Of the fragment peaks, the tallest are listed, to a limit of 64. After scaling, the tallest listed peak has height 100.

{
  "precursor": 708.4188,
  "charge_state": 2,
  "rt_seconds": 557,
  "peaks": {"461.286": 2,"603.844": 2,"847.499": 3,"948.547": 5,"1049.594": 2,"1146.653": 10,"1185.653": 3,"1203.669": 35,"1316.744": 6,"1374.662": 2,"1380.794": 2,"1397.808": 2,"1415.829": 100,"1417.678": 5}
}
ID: VLGPTTTTLAWKK
Certainty: 0.99
Modifications: none; Elemental formula: C66H110N16O18; Precursor error: +3.3 ppm; Matched intensity: 37%; Bond coverage: 7 of 12; Observed mass: 1414.823 Da; Stretches of unproven order: T7-A10, W11-K13
Annotation: 461.286 = y(3), 847.499 = y(7), 948.547 = y(8), 1049.594 = y(9), 1146.653 = y(10), 1203.669 = y(11), 1316.744 = y(12), 1185.653 = y(11)-H2O

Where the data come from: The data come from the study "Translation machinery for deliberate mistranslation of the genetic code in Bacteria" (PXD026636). In terms of species, the sample is from Escherichia coli. The protease here was trypsin. What were the spectra measured on? timsTOF Pro.